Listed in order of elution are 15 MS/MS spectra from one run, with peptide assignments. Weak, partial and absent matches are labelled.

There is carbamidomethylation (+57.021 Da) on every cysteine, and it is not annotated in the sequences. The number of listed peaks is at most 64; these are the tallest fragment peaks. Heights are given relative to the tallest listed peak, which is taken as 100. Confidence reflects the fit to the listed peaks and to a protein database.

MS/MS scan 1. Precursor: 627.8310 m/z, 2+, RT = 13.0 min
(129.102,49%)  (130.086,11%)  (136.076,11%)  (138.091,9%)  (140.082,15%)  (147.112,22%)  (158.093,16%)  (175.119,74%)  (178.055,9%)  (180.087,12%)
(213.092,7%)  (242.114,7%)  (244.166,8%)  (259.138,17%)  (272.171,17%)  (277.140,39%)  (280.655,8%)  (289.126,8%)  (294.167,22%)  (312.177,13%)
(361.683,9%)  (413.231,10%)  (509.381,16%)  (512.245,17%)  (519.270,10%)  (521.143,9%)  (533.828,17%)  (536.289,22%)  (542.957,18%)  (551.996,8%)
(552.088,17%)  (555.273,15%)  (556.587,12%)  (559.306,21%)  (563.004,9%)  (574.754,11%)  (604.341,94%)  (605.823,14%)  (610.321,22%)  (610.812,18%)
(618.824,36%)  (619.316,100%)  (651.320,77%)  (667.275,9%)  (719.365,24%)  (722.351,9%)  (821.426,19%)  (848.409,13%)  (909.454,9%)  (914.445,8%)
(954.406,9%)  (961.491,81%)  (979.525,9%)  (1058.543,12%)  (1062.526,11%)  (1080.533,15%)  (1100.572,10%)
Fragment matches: y1-17 (158.093) | y1 (175.119) | y2-17 (259.138) | b2-17 (277.140) | b2 (294.167) | b6^2 (361.683) | b4-17 (519.270) | b4 (536.289) | y10^2 (559.306) | y6 (604.341) | p-18^2 (618.824) | p-17^2 (619.316) | b5 (651.320) | y7 (719.365) | b6 (722.351) | b7 (821.426) | y8 (848.409) | y9 (961.491) | b10-18 (1062.526) | b10 (1080.533) | y10-17 (1100.572)
Peptide matches:
- HRIEDAVSATR 99%
Modifications: none
Calculated mass: 1253.6476 Da
Mass error: -0.2 ppm

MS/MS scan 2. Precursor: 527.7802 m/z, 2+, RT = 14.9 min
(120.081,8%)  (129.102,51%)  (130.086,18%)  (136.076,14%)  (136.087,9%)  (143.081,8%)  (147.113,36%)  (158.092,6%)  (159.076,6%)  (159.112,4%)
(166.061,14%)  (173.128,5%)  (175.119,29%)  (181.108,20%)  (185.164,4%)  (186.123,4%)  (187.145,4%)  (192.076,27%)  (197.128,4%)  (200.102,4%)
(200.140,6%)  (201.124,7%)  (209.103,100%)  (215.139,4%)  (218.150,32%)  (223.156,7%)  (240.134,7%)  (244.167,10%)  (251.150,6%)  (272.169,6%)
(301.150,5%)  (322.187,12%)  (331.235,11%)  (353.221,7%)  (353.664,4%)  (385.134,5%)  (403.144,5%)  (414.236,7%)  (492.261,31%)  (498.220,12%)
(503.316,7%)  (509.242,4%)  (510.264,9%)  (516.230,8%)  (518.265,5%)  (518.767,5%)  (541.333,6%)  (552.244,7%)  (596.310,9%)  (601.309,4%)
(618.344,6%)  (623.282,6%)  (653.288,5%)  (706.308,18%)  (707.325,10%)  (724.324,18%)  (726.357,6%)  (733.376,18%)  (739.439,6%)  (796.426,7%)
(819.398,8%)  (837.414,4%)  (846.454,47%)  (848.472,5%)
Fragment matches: y1-18 (129.102) | y1-17 (130.086) | y1 (147.113) | a2 (181.108) | int. TI-28 (187.145) | int. TI-18 (197.128) | y2-18 (200.140) | y2-17 (201.124) | b2 (209.103) | int. TI (215.139) | y2 (218.150) | int. HL-28 (223.156) | int. HL (251.150) | b3 (322.187) | y3 (331.235) | b7-18^2 (353.664) | int. DDAT (403.144) | y9^2 (492.261) | y5 (503.316) | p-18^2 (518.767) | b5 (552.244) | y6 (618.344) | b6 (623.282) | b7-18 (706.308) | b7 (724.324) | y7 (733.376) | b8-18 (819.398) | b8 (837.414) | y8 (846.454)
Peptide matches:
- AHLDDATIAK 99%
Modifications: none
Calculated mass: 1053.5455 Da
Mass error: +0.4 ppm

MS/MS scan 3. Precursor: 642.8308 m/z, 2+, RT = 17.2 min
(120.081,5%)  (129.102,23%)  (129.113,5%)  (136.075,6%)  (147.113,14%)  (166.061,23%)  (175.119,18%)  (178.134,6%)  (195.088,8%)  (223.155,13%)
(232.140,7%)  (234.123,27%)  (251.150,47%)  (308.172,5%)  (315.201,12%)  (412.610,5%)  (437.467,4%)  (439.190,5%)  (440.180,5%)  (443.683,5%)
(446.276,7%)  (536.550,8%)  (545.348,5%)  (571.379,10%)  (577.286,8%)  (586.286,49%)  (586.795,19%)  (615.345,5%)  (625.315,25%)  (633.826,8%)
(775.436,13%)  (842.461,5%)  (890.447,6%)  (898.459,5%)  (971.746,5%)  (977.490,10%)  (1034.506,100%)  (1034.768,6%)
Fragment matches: imm R (129.113) | y1 (175.119) | int. HG (195.088) | a2 (223.155) | y2 (232.140) | b2 (251.150) | b3 (308.172) | y4 (446.276) | y5 (545.348) | y11-18^2 (577.286) | y11^2 (586.286) | p-18^2 (633.826) | y7 (775.436) | y8 (890.447) | y9 (977.490) | y10 (1034.506)
Peptide matches:
- LHGSDTEVTIGR 99%
Modifications: none
Calculated mass: 1283.6470 Da
Mass error: +0.1 ppm

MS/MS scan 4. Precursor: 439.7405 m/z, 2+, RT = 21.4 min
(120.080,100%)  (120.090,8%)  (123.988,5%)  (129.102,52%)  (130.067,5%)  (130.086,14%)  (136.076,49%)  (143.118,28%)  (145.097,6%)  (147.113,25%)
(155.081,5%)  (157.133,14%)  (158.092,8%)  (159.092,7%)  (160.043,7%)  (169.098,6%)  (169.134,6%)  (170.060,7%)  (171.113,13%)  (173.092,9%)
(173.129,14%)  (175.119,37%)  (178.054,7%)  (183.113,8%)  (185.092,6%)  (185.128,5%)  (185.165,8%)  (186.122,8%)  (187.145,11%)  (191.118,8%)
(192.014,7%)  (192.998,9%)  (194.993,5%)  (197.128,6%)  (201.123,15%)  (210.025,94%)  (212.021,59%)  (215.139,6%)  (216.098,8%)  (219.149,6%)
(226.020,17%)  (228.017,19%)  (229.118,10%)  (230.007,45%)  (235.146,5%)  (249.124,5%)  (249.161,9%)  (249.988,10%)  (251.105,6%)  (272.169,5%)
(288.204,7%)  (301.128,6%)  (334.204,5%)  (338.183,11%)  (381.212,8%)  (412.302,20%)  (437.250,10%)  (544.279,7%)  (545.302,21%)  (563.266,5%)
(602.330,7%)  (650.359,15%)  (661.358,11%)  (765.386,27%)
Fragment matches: imm Y (136.076) | y1-17 (158.092) | y1 (175.119) | a2 (201.123) | b2 (229.118) | y2 (338.183) | y3 (437.250) | y5 (650.359) | y6 (765.386)
Peptide matches:
- LDNVVYR 55%

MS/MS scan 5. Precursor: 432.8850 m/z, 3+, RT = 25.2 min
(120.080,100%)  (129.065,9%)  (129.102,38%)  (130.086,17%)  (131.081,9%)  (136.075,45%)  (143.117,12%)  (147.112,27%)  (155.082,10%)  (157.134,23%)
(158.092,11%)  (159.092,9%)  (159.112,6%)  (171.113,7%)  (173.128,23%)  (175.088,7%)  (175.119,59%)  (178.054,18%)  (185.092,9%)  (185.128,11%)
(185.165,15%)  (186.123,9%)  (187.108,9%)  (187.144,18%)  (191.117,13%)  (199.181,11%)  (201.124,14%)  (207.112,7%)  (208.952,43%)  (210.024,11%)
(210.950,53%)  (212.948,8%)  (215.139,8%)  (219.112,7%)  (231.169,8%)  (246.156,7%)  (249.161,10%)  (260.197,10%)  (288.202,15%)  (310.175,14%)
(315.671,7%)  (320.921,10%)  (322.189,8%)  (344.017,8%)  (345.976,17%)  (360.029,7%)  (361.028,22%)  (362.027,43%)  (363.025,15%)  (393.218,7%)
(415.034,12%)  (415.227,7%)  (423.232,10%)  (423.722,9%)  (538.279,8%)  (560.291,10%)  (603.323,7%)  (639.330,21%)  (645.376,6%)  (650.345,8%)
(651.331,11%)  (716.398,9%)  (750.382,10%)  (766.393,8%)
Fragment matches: none made
Peptide matches: none found

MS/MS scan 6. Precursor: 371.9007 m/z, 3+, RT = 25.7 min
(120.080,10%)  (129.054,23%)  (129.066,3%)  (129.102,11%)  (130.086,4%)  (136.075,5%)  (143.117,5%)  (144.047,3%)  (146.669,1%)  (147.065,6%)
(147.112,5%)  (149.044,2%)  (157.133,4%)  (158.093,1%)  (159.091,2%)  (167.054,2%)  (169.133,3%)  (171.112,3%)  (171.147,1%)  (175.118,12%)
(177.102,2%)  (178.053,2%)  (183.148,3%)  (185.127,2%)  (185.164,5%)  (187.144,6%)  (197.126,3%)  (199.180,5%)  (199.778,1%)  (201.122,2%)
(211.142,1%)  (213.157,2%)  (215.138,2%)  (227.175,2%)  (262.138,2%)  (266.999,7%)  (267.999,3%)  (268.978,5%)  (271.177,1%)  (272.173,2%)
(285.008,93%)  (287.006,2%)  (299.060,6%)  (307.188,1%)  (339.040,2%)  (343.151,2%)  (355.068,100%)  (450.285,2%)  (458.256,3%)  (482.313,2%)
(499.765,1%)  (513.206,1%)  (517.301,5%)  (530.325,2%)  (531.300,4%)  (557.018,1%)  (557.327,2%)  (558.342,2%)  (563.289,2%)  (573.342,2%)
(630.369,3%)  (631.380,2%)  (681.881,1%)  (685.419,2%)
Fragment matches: y1-18 (129.102) | y1-17 (130.086) | y1 (147.112) | a2 (187.144) | b2-18 (197.126) | b2 (215.138) | y2 (262.138) | y8^2 (450.285) | y4 (458.256) | y5 (557.327) | y6 (685.419)
Peptide matches:
- ITTIKVPVDK 90%
Modifications: none
Calculated mass: 1112.6805 Da
Mass error: -0.2 ppm

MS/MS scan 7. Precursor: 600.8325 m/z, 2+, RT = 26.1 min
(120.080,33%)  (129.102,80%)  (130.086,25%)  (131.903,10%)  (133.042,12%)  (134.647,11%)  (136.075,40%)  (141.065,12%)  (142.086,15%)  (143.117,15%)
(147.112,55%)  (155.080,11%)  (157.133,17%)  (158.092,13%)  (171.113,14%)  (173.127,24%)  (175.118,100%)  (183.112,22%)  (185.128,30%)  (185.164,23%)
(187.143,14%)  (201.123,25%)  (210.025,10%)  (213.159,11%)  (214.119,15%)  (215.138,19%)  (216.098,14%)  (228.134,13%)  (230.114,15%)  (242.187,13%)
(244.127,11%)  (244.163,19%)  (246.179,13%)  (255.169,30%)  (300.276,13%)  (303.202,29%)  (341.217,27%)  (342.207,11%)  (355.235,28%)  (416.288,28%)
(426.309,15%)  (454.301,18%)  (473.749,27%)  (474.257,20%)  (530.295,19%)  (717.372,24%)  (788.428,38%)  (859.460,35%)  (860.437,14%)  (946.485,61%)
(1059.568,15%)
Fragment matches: y1-18 (129.102) | y1-17 (130.086) | b1 (142.086) | y1 (147.112) | int. SAA (230.114) | y2 (246.179) | b2 (255.169) | b3 (342.207) | y9^2 (473.749) | y10^2 (530.295) | y7 (788.428) | y8 (859.460) | y9 (946.485) | y10 (1059.568)
Peptide matches:
- (+42.01)-VLSAADKNNVK 99%
Modifications: acetylation on the N-terminus
Calculated mass: 1199.6510 Da
Mass error: -0.5 ppm

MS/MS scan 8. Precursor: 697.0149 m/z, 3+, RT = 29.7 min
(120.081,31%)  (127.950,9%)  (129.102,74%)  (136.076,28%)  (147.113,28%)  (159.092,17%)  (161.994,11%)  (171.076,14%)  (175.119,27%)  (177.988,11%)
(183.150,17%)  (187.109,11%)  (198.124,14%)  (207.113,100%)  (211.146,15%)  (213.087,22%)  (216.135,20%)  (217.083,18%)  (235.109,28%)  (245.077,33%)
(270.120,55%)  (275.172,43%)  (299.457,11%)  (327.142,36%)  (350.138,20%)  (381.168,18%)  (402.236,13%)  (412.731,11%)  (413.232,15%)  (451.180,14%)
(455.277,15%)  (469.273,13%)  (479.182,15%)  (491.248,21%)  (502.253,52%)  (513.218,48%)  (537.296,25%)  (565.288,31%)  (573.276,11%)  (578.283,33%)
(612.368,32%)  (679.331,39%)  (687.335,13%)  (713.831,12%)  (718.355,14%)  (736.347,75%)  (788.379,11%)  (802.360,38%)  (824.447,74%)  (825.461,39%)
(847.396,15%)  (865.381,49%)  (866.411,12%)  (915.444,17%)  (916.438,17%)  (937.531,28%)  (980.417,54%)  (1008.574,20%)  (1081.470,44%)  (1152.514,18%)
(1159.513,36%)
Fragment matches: y1-18 (129.102) | y1 (147.113) | b2 (187.109) | y3 (275.172) | b4 (402.236) | b8^2 (412.731) | b9^2 (469.273) | y5 (491.248) | y6 (578.283) | b6 (612.368) | y7 (679.331) | y8 (736.347) | b8 (824.447) | y9-18 (847.396) | y9 (865.381) | b9 (937.531) | y10 (980.417) | b10 (1008.574) | y11 (1081.470) | y12 (1152.514)
Peptide matches:
- VSSKPIPDLATDEGTSTDGAK 99%
Modifications: none
Calculated mass: 2088.0223 Da
Mass error: +0.3 ppm

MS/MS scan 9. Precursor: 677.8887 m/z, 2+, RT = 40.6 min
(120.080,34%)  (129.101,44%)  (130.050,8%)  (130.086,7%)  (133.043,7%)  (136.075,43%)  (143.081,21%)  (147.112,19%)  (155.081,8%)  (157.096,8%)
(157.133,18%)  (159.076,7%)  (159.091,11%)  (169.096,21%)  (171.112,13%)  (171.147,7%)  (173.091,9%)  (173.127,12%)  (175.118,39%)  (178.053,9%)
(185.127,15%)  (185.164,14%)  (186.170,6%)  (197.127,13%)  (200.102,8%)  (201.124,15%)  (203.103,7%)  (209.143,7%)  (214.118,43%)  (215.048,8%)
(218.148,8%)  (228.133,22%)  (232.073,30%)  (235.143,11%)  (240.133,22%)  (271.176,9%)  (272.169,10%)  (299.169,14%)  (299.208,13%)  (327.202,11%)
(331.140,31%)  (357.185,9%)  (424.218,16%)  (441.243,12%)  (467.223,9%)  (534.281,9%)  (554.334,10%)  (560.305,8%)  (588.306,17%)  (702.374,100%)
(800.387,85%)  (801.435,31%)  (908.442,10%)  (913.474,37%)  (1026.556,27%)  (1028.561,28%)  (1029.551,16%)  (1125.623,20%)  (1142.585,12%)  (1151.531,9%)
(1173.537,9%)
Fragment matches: y1-18 (129.101) | y1-17 (130.086) | b2 (143.081) | y1 (147.112) | int. GAA (200.102) | y2-17 (201.124) | b3 (214.118) | y2 (218.148) | y3-18 (271.176) | int. ALN (299.169) | a4 (299.208) | b4 (327.202) | b5-17 (424.218) | b5 (441.243) | y8 (702.374) | y9 (801.435) | y11 (1028.561)
Peptide matches:
- AAALNIVPTGTGAAK 99%
Modifications: none
Calculated mass: 1353.7616 Da
Mass error: +0.9 ppm

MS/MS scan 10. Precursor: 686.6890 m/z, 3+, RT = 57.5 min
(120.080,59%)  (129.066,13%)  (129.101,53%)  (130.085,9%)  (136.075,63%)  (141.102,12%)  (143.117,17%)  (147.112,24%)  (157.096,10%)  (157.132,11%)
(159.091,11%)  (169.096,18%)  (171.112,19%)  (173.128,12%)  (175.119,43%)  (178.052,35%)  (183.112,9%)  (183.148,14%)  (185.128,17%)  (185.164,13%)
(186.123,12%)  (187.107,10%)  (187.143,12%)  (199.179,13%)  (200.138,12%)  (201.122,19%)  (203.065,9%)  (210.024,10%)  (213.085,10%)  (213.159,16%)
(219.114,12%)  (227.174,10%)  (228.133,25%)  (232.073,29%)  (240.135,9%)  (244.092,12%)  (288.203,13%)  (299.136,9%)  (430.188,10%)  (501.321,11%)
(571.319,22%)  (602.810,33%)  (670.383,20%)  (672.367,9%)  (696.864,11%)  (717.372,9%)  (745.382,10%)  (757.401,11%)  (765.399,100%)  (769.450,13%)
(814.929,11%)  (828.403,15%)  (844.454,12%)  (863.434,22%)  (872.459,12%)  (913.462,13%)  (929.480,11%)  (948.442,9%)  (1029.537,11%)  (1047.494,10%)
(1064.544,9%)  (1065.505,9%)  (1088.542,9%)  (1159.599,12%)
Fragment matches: y1 (175.119) | b2 (203.065) | y2 (288.203) | b4 (430.188) | y4 (501.321) | y11^2 (602.810) | y14^2 (765.399) | y15^2 (814.929) | y16-17^2 (863.434) | y9-17 (1029.537)
Peptide matches:
- SDLNVPLDGTTITDDGRIR 90%
Modifications: none
Calculated mass: 2057.0389 Da
Mass error: +3.0 ppm

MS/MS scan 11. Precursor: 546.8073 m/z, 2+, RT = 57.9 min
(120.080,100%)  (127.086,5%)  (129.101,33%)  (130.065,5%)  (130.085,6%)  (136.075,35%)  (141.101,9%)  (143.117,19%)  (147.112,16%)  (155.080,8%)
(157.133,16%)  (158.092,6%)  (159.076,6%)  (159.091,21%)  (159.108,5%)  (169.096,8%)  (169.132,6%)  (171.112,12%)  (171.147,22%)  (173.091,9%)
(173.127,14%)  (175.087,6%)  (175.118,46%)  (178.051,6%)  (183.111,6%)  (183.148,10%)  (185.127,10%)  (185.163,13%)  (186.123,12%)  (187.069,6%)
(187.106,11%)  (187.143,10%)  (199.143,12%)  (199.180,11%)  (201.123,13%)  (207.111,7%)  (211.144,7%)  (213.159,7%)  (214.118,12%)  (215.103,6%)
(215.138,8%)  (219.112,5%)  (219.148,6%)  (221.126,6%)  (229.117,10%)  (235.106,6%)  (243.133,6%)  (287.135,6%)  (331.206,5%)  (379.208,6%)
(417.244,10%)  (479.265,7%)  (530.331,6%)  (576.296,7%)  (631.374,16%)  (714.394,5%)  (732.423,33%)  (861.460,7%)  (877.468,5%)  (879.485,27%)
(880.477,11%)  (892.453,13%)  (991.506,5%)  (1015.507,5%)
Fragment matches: imm F (120.080) | y1-17 (158.092) | y1 (175.118) | a3 (186.123) | b3 (214.118) | y2-17 (287.135) | y3 (417.244) | y4 (530.331) | y5 (631.374) | y6 (732.423) | y7 (879.485)
Peptide matches:
- GGVFTTLIER 99%
Modifications: none
Calculated mass: 1091.5975 Da
Mass error: +2.3 ppm

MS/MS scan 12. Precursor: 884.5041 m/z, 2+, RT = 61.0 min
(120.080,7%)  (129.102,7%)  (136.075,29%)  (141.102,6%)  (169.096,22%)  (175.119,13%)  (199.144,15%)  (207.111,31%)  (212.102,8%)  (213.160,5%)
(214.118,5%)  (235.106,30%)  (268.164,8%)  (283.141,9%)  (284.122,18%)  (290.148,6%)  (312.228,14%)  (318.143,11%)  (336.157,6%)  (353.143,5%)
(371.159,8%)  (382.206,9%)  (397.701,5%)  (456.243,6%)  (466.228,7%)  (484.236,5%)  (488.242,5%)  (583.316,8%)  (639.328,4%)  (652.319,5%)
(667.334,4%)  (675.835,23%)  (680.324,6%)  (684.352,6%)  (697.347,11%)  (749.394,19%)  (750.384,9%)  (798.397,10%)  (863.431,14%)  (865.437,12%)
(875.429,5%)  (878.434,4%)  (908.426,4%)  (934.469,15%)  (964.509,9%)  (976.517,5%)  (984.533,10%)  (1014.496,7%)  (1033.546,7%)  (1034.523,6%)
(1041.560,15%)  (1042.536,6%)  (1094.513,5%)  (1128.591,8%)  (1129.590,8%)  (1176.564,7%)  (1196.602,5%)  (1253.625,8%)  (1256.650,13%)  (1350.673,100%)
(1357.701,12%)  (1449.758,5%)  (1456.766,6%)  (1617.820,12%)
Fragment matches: y1 (175.119) | b2 (199.144) | b3 (312.228) | y10 (984.533) | y11 (1041.560) | y12 (1128.591) | y12 isotope (1129.590) | y14 (1256.650) | y15 (1357.701) | y16 (1456.766)
Peptide matches:
- VVIVTGASGPTGIGIEAAR 90%
Modifications: none
Calculated mass: 1766.9890 Da
Mass error: +2.6 ppm

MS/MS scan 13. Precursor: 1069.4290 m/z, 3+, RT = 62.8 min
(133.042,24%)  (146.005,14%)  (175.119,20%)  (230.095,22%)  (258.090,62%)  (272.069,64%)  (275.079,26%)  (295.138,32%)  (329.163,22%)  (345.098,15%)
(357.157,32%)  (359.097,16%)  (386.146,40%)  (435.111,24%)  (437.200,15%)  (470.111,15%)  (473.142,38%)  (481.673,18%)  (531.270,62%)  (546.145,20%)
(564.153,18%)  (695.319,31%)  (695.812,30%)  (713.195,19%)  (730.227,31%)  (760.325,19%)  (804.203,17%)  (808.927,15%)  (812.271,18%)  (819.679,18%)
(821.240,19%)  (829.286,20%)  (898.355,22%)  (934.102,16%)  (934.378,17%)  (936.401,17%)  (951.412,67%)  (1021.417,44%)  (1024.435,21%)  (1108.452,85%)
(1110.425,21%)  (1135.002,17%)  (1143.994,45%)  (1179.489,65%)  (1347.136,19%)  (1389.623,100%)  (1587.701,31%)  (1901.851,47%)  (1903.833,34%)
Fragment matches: imm C(cam) (133.042) | y1 (175.119) | int. PC-28 (230.095) | int. PC (258.090) | b2-18 (272.069) | int. CN (275.079) | int. PCV (357.157) | int. PCQ (386.146) | int. CCN (435.111) | y4 (531.270) | b4-18 (546.145) | b4 (564.153) | y12^2 (695.319) | b6-17 (804.203) | b6 (821.240) | y7 (934.378) | y17^2 (951.412) | y8 (1021.417) | y9 (1108.452) | y20-18^2 (1135.002) | y20^2 (1143.994) | y10 (1179.489) | y12 (1389.623) | y14 (1587.701) | y17 (1901.851)
Peptide matches:
- (+42.01)-SCCNPCVPCQPCGPTPLASSCNEPCVR 90%
Modifications: acetylation on the N-terminus
Calculated mass: 3205.2636 Da
Mass error: +0.5 ppm

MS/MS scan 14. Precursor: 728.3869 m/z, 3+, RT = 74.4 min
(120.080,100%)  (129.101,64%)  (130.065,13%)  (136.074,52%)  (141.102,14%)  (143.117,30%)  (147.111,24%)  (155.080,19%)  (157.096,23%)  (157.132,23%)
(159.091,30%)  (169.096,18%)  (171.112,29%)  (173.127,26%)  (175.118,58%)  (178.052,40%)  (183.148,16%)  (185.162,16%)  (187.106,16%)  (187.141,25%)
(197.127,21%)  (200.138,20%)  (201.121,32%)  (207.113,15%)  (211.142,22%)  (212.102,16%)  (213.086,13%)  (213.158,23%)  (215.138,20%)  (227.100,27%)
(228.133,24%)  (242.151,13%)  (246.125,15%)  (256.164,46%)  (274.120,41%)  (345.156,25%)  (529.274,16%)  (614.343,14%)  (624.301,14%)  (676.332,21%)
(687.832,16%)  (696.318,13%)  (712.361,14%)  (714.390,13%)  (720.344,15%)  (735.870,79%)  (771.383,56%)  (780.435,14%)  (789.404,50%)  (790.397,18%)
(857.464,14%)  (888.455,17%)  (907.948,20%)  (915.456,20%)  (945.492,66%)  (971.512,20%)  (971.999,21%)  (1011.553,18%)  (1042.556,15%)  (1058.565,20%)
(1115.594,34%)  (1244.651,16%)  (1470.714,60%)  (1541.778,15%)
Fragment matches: a2 (129.101) | b2 (157.096) | y1 (175.118) | int. GLG (228.133) | b3 (256.164) | int. CLA (345.156) | b5 (529.274) | y5 (676.332) | y13^2 (735.870) | y14^2 (771.383) | y6 (789.404) | y7 (888.455) | y16^2 (907.948) | y8 (945.492) | y19^2 (1042.556) | y9 (1058.565) | y10 (1115.594) | y11 (1244.651) | y13 (1470.714) | y14 (1541.778)
Peptide matches:
- VGVLCLAPEEGLGVLDEEKR 99%
Modifications: only the fixed ones
Calculated mass: 2182.1304 Da
Mass error: +3.9 ppm

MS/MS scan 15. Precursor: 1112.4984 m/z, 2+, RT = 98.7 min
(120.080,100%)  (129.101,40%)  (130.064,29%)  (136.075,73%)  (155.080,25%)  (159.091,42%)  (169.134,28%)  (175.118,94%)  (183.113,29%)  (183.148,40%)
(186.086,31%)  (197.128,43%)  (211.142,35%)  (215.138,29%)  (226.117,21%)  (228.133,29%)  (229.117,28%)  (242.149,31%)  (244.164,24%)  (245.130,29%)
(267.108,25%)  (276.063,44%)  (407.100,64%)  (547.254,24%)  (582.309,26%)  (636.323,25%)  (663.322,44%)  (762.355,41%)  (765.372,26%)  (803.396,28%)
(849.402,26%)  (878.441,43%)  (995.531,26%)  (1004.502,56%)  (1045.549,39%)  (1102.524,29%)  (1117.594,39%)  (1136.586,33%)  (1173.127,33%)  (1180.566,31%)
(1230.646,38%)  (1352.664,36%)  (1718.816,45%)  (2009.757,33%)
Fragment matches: y1 (175.118) | b2 (276.063) | b3 (407.100) | y5 (663.322) | y8 (1004.502) | y9 (1117.594) | y10 (1230.646) | y14 (1718.816)
Peptide matches:
- CDMVDDEELIELVEMEVR 90%
Modifications: only the fixed ones
Calculated mass: 2222.9745 Da
Mass error: +3.5 ppm

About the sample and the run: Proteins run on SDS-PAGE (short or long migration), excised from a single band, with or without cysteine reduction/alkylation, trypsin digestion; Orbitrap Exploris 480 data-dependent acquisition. Sample details: material: tomb wall material. Digest: trypsin. Mass spectrometer: Orbitrap Exploris 480.